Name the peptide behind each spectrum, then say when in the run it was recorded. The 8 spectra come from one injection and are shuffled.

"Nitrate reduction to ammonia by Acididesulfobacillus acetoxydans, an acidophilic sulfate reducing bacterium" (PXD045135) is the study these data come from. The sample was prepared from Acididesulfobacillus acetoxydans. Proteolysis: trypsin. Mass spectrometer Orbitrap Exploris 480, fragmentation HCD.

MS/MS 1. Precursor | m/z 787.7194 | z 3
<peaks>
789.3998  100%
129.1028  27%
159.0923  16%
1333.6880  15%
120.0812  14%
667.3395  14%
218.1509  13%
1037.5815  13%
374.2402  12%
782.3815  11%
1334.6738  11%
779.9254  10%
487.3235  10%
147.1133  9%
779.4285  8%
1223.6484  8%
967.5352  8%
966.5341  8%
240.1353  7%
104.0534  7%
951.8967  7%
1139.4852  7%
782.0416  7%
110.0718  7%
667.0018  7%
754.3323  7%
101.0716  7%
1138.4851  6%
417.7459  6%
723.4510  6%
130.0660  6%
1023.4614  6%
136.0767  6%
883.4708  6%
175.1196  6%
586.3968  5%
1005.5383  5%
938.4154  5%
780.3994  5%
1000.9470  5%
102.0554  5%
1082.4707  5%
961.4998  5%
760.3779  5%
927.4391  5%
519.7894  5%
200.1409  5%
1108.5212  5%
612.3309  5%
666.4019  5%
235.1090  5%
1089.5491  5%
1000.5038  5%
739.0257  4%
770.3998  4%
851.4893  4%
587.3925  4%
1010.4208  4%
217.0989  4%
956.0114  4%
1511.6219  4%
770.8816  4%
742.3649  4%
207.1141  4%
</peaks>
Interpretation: FSEKNESGMQWADQHVIGVAK [firm]
Marked peaks:
<peaks>
789.3998  100% = none
129.1028  27% = y(1)-H2O
159.0923  16% = immonium W
1333.6880  15% = y(12)-H2O
120.0812  14% = immonium F
667.3395  14% = none
218.1509  13% = y(2)
1037.5815  13% = y(10)
374.2402  12% = y(4)
782.3815  11% = prec-NH3^3+ isotope
1334.6738  11% = y(12)-NH3
779.9254  10% = none
487.3235  10% = y(5)
147.1133  9% = y(1)
779.4285  8% = none
1223.6484  8% = y(11)
967.5352  8% = y(9) isotope
966.5341  8% = y(9)
240.1353  7% = none
104.0534  7% = immonium M
951.8967  7% = none
1139.4852  7% = b(10) isotope
782.0416  7% = prec-NH3^3+
110.0718  7% = immonium H
667.0018  7% = none
754.3323  7% = none
101.0716  7% = immonium Q
1138.4851  6% = b(10)
417.7459  6% = y(8)-NH3^2+
723.4510  6% = y(7)
130.0660  6% = none
1023.4614  6% = none
136.0767  6% = none
883.4708  6% = none
175.1196  6% = none
586.3968  5% = y(6)
1005.5383  5% = none
938.4154  5% = none
780.3994  5% = none
1000.9470  5% = none
102.0554  5% = immonium E
1082.4707  5% = none
961.4998  5% = none
760.3779  5% = none
927.4391  5% = none
519.7894  5% = none
200.1409  5% = y(2)-H2O
1108.5212  5% = none
612.3309  5% = y(11)^2+
666.4019  5% = none
235.1090  5% = b(2)
1089.5491  5% = none
1000.5038  5% = none
739.0257  4% = none
770.3998  4% = y(14)^2+
851.4893  4% = none
587.3925  4% = none
1010.4208  4% = b(9)
217.0989  4% = b(2)-H2O
956.0114  4% = none
1511.6219  4% = none
770.8816  4% = none
742.3649  4% = none
207.1141  4% = a(2)
</peaks>
Recorded at 24.9 min

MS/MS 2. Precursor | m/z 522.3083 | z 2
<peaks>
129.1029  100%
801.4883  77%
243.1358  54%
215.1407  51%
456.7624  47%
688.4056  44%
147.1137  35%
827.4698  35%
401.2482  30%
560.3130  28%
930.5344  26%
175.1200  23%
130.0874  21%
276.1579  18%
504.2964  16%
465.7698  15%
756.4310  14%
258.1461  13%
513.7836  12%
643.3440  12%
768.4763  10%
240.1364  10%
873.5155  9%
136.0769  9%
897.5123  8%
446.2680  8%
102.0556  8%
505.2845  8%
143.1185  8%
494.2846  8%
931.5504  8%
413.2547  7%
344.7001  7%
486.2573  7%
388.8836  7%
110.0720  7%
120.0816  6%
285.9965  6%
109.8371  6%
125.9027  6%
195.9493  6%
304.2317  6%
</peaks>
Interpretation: IEIKNAVEK [good]
Marked peaks:
<peaks>
129.1029  100% = y(1)-H2O
801.4883  77% = y(7)
243.1358  54% = b(2)
215.1407  51% = a(2)
456.7624  47% = y(8)-H2O^2+
688.4056  44% = y(6)
147.1137  35% = y(1)
827.4698  35% = none
401.2482  30% = y(7)^2+
560.3130  28% = y(5)
930.5344  26% = y(8)
175.1200  23% = none
130.0874  21% = y(1)-NH3
276.1579  18% = y(2)
504.2964  16% = none
465.7698  15% = y(8)^2+
756.4310  14% = none
258.1461  13% = y(2)-H2O
513.7836  12% = none
643.3440  12% = none
768.4763  10% = b(7)
240.1364  10% = none
873.5155  9% = none
136.0769  9% = none
897.5123  8% = b(8)
446.2680  8% = y(4)
102.0556  8% = immonium E
505.2845  8% = none
143.1185  8% = none
494.2846  8% = none
931.5504  8% = none
413.2547  7% = internal KNAV
344.7001  7% = none
486.2573  7% = none
388.8836  7% = none
110.0720  7% = none
120.0816  6% = none
285.9965  6% = none
109.8371  6% = none
125.9027  6% = none
195.9493  6% = none
304.2317  6% = none
</peaks>
Recorded at 9.7 min

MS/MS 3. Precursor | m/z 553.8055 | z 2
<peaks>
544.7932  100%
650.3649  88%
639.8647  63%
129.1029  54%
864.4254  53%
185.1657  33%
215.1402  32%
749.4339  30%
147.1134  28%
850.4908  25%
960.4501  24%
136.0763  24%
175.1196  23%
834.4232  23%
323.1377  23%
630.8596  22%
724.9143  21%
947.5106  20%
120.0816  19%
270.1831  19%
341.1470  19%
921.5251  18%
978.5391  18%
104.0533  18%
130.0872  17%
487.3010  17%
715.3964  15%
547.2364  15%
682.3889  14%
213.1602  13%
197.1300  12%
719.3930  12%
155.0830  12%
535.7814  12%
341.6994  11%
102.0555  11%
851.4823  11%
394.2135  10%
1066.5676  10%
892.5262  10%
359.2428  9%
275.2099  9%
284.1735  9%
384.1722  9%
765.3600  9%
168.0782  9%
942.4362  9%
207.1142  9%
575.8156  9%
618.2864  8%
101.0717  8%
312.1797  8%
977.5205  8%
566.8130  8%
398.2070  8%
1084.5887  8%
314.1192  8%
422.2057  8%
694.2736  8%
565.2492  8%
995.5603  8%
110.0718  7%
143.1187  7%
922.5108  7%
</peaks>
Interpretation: QGATVYQALR [firm]
Marked peaks:
<peaks>
544.7932  100% = prec-H2O^2+
650.3649  88% = y(5)
639.8647  63% = none
129.1029  54% = none
864.4254  53% = none
185.1657  33% = none
215.1402  32% = none
749.4339  30% = y(6)
147.1134  28% = none
850.4908  25% = y(7)
960.4501  24% = none
136.0763  24% = immonium Y
175.1196  23% = y(1)
834.4232  23% = none
323.1377  23% = none
630.8596  22% = none
724.9143  21% = none
947.5106  20% = none
120.0816  19% = none
270.1831  19% = none
341.1470  19% = b(4)-NH3
921.5251  18% = y(8)
978.5391  18% = y(9)
104.0533  18% = none
130.0872  17% = none
487.3010  17% = y(4)
715.3964  15% = none
547.2364  15% = none
682.3889  14% = none
213.1602  13% = none
197.1300  12% = none
719.3930  12% = none
155.0830  12% = none
535.7814  12% = none
341.6994  11% = none
102.0555  11% = none
851.4823  11% = none
394.2135  10% = none
1066.5676  10% = none
892.5262  10% = none
359.2428  9% = y(3)
275.2099  9% = none
284.1735  9% = none
384.1722  9% = none
765.3600  9% = none
168.0782  9% = b(2)-H2O
942.4362  9% = none
207.1142  9% = none
575.8156  9% = none
618.2864  8% = none
101.0717  8% = a(1)
312.1797  8% = none
977.5205  8% = none
566.8130  8% = none
398.2070  8% = none
1084.5887  8% = none
314.1192  8% = none
422.2057  8% = none
694.2736  8% = none
565.2492  8% = none
995.5603  8% = none
110.0718  7% = none
143.1187  7% = none
922.5108  7% = none
</peaks>
Probably co-isolated: QAMAYM[Oxidation]LDEDTVKK (3+, m/z 553.60): 147.1134 [y(1)] | 275.2099 [y(2)] | 565.2492 [b(5)] | 719.3930 [y(6)] | 834.4232 [y(7)] | 947.5106 [y(8)]
Recorded at 16.8 min

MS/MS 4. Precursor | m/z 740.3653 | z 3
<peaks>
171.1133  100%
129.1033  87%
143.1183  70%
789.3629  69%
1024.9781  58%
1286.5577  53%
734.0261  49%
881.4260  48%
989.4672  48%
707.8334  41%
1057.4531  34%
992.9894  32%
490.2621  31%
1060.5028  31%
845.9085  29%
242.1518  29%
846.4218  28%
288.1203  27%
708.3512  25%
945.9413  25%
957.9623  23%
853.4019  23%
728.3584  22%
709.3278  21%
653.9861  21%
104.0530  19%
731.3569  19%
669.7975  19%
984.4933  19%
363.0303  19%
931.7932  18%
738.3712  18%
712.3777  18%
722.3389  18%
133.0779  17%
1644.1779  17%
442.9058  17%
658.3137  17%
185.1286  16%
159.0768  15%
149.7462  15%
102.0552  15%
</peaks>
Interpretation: VAASEALYKTQGM[Oxidation]DFTSAQGK [firm]
Marked peaks:
<peaks>
171.1133  100% = b(2)
129.1033  87% = y(1)-H2O
143.1183  70% = a(2)
789.3629  69% = y(14)^2+
1024.9781  58% = y(19)^2+
1286.5577  53% = y(12)
734.0261  49% = none
881.4260  48% = y(16)^2+
989.4672  48% = y(18)^2+
707.8334  41% = y(13)^2+
1057.4531  34% = y(10)
992.9894  32% = none
490.2621  31% = y(5)
1060.5028  31% = y(20)^2+
845.9085  29% = y(15)^2+
242.1518  29% = b(3)
846.4218  28% = none
288.1203  27% = internal ASE
708.3512  25% = none
945.9413  25% = y(17)^2+
957.9623  23% = none
853.4019  23% = y(8)
728.3584  22% = none
709.3278  21% = none
653.9861  21% = none
104.0530  19% = immonium M
731.3569  19% = none
669.7975  19% = none
984.4933  19% = none
363.0303  19% = none
931.7932  18% = none
738.3712  18% = y(7)
712.3777  18% = none
722.3389  18% = none
133.0779  17% = none
1644.1779  17% = none
442.9058  17% = none
658.3137  17% = none
185.1286  16% = internal AL
159.0768  15% = internal AS
149.7462  15% = none
102.0552  15% = immonium E
</peaks>
Recorded at 18.2 min

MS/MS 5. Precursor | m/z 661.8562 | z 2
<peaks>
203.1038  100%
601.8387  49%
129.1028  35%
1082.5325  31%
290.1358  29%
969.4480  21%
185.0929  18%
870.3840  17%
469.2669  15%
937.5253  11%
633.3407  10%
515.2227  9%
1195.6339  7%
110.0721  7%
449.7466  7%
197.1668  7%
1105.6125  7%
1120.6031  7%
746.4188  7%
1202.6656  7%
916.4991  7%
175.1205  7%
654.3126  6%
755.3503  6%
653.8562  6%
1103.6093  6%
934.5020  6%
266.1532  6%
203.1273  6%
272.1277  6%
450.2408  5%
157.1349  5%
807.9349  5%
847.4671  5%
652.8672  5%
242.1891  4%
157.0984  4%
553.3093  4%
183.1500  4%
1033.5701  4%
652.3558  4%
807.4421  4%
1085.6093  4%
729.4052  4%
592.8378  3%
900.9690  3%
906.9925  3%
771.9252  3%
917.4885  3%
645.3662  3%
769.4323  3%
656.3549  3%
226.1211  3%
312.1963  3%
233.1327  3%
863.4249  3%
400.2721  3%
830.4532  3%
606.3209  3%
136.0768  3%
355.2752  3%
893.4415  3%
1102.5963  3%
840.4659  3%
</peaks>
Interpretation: NGKGIYLTSVSPS [firm]
Marked peaks:
<peaks>
203.1038  100% = y(2)
601.8387  49% = none
129.1028  35% = none
1082.5325  31% = none
290.1358  29% = y(3)
969.4480  21% = none
185.0929  18% = y(2)-H2O
870.3840  17% = none
469.2669  15% = none
937.5253  11% = none
633.3407  10% = b(6)
515.2227  9% = none
1195.6339  7% = none
110.0721  7% = none
449.7466  7% = none
197.1668  7% = none
1105.6125  7% = none
1120.6031  7% = b(11)
746.4188  7% = b(7)
1202.6656  7% = none
916.4991  7% = b(9)-H2O
175.1205  7% = none
654.3126  6% = none
755.3503  6% = none
653.8562  6% = none
1103.6093  6% = none
934.5020  6% = b(9)
266.1532  6% = none
203.1273  6% = none
272.1277  6% = y(3)-H2O
450.2408  5% = none
157.1349  5% = none
807.9349  5% = none
847.4671  5% = b(8)
652.8672  5% = none
242.1891  4% = none
157.0984  4% = none
553.3093  4% = none
183.1500  4% = none
1033.5701  4% = b(10)
652.3558  4% = none
807.4421  4% = none
1085.6093  4% = none
729.4052  4% = none
592.8378  3% = none
900.9690  3% = none
906.9925  3% = none
771.9252  3% = none
917.4885  3% = none
645.3662  3% = none
769.4323  3% = none
656.3549  3% = none
226.1211  3% = none
312.1963  3% = none
233.1327  3% = none
863.4249  3% = none
400.2721  3% = none
830.4532  3% = b(8)-NH3
606.3209  3% = none
136.0768  3% = immonium Y
355.2752  3% = none
893.4415  3% = none
1102.5963  3% = b(11)-H2O
840.4659  3% = none
</peaks>
Recorded at 20.2 min

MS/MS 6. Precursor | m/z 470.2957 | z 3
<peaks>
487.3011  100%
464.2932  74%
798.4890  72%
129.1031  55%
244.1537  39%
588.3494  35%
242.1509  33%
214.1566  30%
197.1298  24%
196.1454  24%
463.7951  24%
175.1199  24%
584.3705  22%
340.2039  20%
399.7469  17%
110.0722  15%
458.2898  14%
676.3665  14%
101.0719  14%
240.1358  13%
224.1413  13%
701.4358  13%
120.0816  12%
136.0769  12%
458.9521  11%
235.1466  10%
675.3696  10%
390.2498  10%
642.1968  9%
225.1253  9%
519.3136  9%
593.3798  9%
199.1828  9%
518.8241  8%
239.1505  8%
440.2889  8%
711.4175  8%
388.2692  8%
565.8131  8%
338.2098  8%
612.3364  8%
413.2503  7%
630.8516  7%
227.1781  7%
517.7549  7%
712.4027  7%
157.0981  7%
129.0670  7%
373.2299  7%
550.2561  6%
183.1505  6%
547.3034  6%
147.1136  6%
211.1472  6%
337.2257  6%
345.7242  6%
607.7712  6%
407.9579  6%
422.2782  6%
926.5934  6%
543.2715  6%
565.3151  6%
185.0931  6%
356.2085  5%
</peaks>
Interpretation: QILQKPLTPSKR [firm]
Marked peaks:
<peaks>
487.3011  100% = y(4)
464.2932  74% = prec-H2O^3+
798.4890  72% = y(7)
129.1031  55% = none
244.1537  39% = y(4)^2+
588.3494  35% = y(5)
242.1509  33% = b(2)
214.1566  30% = a(2)
197.1298  24% = none
196.1454  24% = none
463.7951  24% = y(8)^2+
175.1199  24% = y(1)
584.3705  22% = y(10)^2+
340.2039  20% = none
399.7469  17% = y(7)^2+
110.0722  15% = none
458.2898  14% = none
676.3665  14% = none
101.0719  14% = a(1)
240.1358  13% = none
224.1413  13% = b(2)-H2O
701.4358  13% = y(6)
120.0816  12% = none
136.0769  12% = none
458.9521  11% = none
235.1466  10% = y(4)-H2O^2+
675.3696  10% = none
390.2498  10% = y(3)
642.1968  9% = none
225.1253  9% = b(2)-NH3
519.3136  9% = y(9)-NH3^2+
593.3798  9% = b(5)-H2O
199.1828  9% = internal IL-CO
518.8241  8% = y(9)-H2O^2+
239.1505  8% = none
440.2889  8% = internal KPLT
711.4175  8% = none
388.2692  8% = none
565.8131  8% = none
338.2098  8% = b(3)-NH3
612.3364  8% = none
413.2503  7% = none
630.8516  7% = none
227.1781  7% = internal IL
517.7549  7% = none
712.4027  7% = none
157.0981  7% = internal PS-CO
129.0670  7% = none
373.2299  7% = none
550.2561  6% = none
183.1505  6% = internal PL-CO
547.3034  6% = none
147.1136  6% = none
211.1472  6% = internal PL
337.2257  6% = b(3)-H2O
345.7242  6% = b(6)-H2O^2+
607.7712  6% = none
407.9579  6% = none
422.2782  6% = none
926.5934  6% = none
543.2715  6% = none
565.3151  6% = none
185.0931  6% = internal PS
356.2085  5% = none
</peaks>
Recorded at 8.9 min

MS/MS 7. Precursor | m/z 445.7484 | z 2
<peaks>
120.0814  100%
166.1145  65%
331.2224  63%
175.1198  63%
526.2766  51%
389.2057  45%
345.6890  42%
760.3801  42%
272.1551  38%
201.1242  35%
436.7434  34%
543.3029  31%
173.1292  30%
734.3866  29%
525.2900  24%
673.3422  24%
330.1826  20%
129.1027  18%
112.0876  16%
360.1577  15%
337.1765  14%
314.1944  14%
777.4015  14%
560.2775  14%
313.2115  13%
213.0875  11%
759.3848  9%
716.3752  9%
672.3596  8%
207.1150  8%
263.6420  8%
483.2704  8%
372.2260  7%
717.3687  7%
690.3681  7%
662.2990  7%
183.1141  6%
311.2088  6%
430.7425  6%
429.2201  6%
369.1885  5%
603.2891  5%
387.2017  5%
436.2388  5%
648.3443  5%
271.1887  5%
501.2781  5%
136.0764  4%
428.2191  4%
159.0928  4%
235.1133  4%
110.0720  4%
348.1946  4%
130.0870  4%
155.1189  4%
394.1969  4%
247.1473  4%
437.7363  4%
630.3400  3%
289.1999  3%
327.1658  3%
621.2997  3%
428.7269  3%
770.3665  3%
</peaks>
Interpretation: LSFPDRR [good]
Marked peaks:
<peaks>
120.0814  100% = immonium F
166.1145  65% = none
331.2224  63% = y(2)
175.1198  63% = y(1)
526.2766  51% = y(4)-NH3
389.2057  45% = y(6)^2+
345.6890  42% = y(5)^2+
760.3801  42% = y(6)-NH3
272.1551  38% = y(4)^2+
201.1242  35% = b(2)
436.7434  34% = prec-H2O^2+
543.3029  31% = y(4)
173.1292  30% = a(2)
734.3866  29% = none
525.2900  24% = y(4)-H2O
673.3422  24% = y(5)-NH3
330.1826  20% = b(3)-H2O
129.1027  18% = none
112.0876  16% = immonium R-NH3
360.1577  15% = internal FPD
337.1765  14% = y(5)-NH3^2+
314.1944  14% = y(2)-NH3
777.4015  14% = y(6)
560.2775  14% = b(5)
313.2115  13% = y(2)-H2O
213.0875  11% = internal PD
759.3848  9% = none
716.3752  9% = b(6)
672.3596  8% = y(5)-H2O
207.1150  8% = none
263.6420  8% = y(4)-NH3^2+
483.2704  8% = none
372.2260  7% = none
717.3687  7% = none
690.3681  7% = y(5)
662.2990  7% = none
183.1141  6% = b(2)-H2O
311.2088  6% = none
430.7425  6% = none
429.2201  6% = y(3)-NH3
369.1885  5% = internal PDR
603.2891  5% = none
387.2017  5% = none
436.2388  5% = none
648.3443  5% = none
271.1887  5% = none
501.2781  5% = none
136.0764  4% = none
428.2191  4% = none
159.0928  4% = none
235.1133  4% = none
110.0720  4% = none
348.1946  4% = b(3)
130.0870  4% = none
155.1189  4% = none
394.1969  4% = none
247.1473  4% = none
437.7363  4% = none
630.3400  3% = none
289.1999  3% = none
327.1658  3% = none
621.2997  3% = none
428.7269  3% = none
770.3665  3% = none
</peaks>
Recorded at 12.4 min

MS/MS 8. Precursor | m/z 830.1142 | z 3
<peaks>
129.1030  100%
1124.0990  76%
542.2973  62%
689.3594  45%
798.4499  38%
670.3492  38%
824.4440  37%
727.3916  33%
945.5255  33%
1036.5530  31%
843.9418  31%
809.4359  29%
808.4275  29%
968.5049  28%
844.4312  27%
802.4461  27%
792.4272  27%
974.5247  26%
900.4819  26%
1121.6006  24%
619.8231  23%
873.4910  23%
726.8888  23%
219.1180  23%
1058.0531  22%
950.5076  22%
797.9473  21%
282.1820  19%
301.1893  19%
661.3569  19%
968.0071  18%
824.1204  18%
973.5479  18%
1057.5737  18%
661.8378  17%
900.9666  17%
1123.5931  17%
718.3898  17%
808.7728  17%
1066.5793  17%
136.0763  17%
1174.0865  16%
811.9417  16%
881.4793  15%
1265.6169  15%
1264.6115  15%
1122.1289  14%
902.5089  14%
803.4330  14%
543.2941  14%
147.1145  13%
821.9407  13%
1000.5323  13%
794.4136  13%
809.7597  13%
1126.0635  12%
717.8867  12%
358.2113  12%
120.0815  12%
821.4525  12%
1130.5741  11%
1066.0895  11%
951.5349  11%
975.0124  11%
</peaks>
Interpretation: M[Oxidation]VKDVHRDLQTIYALFPSGPGK [firm]
Marked peaks:
<peaks>
129.1030  100% = y(1)-H2O
1124.0990  76% = none
542.2973  62% = y(6)
689.3594  45% = y(7)
798.4499  38% = none
670.3492  38% = b(11)^2+
824.4440  37% = prec-NH3^3+
727.3916  33% = b(12)^2+ isotope
945.5255  33% = none
1036.5530  31% = y(10)
843.9418  31% = b(14)^2+
809.4359  29% = none
808.4275  29% = b(13)^2+
968.5049  28% = none
844.4312  27% = none
802.4461  27% = y(8)
792.4272  27% = none
974.5247  26% = none
900.4819  26% = b(15)^2+
1121.6006  24% = y(20)^2+
619.8231  23% = b(10)^2+
873.4910  23% = y(9)
726.8888  23% = b(12)^2+
219.1180  23% = a(2)
1058.0531  22% = none
950.5076  22% = y(17)^2+
797.9473  21% = none
282.1820  19% = none
301.1893  19% = y(3)
661.3569  19% = none
968.0071  18% = none
824.1204  18% = prec-H2O^3+
973.5479  18% = none
1057.5737  18% = y(19)^2+
661.8378  17% = b(11)-NH3^2+
900.9666  17% = none
1123.5931  17% = none
718.3898  17% = b(12)-H2O^2+ isotope
808.7728  17% = none
1066.5793  17% = none
136.0763  17% = immonium Y
1174.0865  16% = none
811.9417  16% = none
881.4793  15% = none
1265.6169  15% = none
1264.6115  15% = none
1122.1289  14% = none
902.5089  14% = none
803.4330  14% = none
543.2941  14% = none
147.1145  13% = y(1)
821.9407  13% = none
1000.5323  13% = none
794.4136  13% = none
809.7597  13% = none
1126.0635  12% = none
717.8867  12% = b(12)-H2O^2+
358.2113  12% = y(4)
120.0815  12% = immonium F
821.4525  12% = none
1130.5741  11% = none
1066.0895  11% = none
951.5349  11% = none
975.0124  11% = none
</peaks>
Recorded at 35.1 min